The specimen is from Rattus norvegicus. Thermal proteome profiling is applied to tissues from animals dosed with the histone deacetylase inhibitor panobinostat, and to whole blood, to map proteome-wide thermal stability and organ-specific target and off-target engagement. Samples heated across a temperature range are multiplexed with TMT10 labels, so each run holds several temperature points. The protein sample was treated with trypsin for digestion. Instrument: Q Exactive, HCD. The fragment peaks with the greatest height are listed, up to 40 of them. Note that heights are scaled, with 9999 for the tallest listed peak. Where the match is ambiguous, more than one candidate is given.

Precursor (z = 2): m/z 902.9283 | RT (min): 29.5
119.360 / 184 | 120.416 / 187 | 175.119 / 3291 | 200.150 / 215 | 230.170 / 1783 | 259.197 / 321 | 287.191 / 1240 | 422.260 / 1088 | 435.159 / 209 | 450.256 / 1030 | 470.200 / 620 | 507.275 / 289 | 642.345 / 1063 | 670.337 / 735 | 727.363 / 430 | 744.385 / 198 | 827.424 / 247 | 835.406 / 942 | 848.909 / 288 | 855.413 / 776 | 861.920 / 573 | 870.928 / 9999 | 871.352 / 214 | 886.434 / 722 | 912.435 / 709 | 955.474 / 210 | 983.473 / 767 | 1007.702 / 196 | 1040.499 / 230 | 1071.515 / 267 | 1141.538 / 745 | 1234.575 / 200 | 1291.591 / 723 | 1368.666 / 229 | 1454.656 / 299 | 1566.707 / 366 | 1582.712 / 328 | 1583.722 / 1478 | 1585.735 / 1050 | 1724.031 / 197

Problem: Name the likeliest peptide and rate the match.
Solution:
1. [TMT6plex]-GYGYGQGAGTLNM[Oxidation]DR: 99%

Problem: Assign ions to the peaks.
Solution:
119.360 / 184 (n/a) | 120.416 / 187 (n/a) | 175.119 / 3291 (y1) | 200.150 / 215 (n/a) | 230.170 / 1783 (whole tag) | 259.197 / 321 (a1) | 287.191 / 1240 (b1) | 422.260 / 1088 (a2) | 435.159 / 209 (n/a) | 450.256 / 1030 (b2) | 470.200 / 620 (n/a) | 507.275 / 289 (b3) | 642.345 / 1063 (a4) | 670.337 / 735 (b4) | 727.363 / 430 (b5) | 744.385 / 198 (n/a) | 827.424 / 247 (a6) | 835.406 / 942 (n/a) | 848.909 / 288 (n/a) | 855.413 / 776 (b6) | 861.920 / 573 (n/a) | 870.928 / 9999 (parent-CH4SO²⁺) | 871.352 / 214 (n/a) | 886.434 / 722 (y9-CH4SO) | 912.435 / 709 (b7) | 955.474 / 210 (a8) | 983.473 / 767 (b8) | 1007.702 / 196 (n/a) | 1040.499 / 230 (b9) | 1071.515 / 267 (y11-CH4SO) | 1141.538 / 745 (b10) | 1234.575 / 200 (y12-CH4SO) | 1291.591 / 723 (y13-CH4SO) | 1368.666 / 229 (b12) | 1454.656 / 299 (y14-CH4SO) | 1566.707 / 366 (n/a) | 1582.712 / 328 (n/a) | 1583.722 / 1478 (n/a) | 1585.735 / 1050 (n/a) | 1724.031 / 197 (n/a)

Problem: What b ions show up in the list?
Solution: b1, b2, b3, b4, b5, b6, b7, b8, b9, b10 and b12.

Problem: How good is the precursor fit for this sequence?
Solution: theoretical_mz=902.9279; error=+0.4 ppm.